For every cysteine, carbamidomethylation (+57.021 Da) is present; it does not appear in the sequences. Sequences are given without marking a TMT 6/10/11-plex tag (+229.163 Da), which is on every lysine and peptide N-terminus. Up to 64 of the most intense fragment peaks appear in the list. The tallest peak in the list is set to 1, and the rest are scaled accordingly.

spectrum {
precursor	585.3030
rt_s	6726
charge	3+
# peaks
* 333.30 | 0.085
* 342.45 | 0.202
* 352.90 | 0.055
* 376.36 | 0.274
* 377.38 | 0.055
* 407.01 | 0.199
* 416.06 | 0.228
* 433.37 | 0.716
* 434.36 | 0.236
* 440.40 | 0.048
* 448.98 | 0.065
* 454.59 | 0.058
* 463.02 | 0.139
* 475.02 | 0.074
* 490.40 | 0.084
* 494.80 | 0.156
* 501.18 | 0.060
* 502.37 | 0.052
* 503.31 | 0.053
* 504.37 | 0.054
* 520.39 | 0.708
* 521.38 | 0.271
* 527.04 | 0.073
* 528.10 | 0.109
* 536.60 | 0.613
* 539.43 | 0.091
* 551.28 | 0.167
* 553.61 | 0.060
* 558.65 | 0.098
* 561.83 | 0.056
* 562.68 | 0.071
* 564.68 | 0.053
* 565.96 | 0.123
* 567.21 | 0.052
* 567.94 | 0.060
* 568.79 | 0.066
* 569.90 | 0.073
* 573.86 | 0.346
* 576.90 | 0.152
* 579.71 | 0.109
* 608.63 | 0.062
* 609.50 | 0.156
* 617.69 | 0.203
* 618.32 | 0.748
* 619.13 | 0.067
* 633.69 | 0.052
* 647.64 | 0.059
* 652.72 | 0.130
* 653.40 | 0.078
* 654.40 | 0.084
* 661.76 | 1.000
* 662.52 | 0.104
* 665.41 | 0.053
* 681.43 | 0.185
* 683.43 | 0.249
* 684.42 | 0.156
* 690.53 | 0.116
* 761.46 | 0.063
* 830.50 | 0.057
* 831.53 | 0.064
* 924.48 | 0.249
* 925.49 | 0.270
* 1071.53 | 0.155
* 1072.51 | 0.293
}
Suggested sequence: WSSNGYFYSGK
P(correct): 99%
Mods: only the fixed ones; Elemental formula: C77[13C]8H118N16[15N]2O22; Error: -0.3 ppm; Matched intensity: 53%; Backbone bonds with an ion: 6 of 10; Protein: TP53-binding protein 1 (TP53BP1, Q12888); Protein's organism: Homo sapiens; Residues the ladder does not order: W1-G5
Assignments:
y4^2: 342.45
y1: 376.36
y1 13C: 377.38
y5^2: 416.06
y2: 433.37
y2 13C: 434.36
b6^2: 463.02
y3: 520.39
y3 13C: 521.38
b7^2: 536.60
y8-H2O^2: 573.86
p-H2O^3: 579.71
b9^2: 661.76
y4-H2O: 665.41
y4: 683.43
b5: 761.46
y5: 830.50
b6: 924.48
b7: 1071.53

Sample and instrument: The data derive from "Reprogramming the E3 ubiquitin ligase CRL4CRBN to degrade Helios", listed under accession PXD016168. Organism of origin: Homo sapiens. The sample: run type: fraction series; strain: Jurkat; material: cells; health: T-cell acute lymphoblastic leukemia cell line; time: 4 hours; tmt channels: vehicle (DMSO) x3, ALV1 1 µM, ALV2 1 µM; fraction: 15. Enzyme used for proteolysis: trypsin. MS2 spectra: CID, acquired on Orbitrap Fusion Lumos. Fragment tolerance: 0.5 m/z.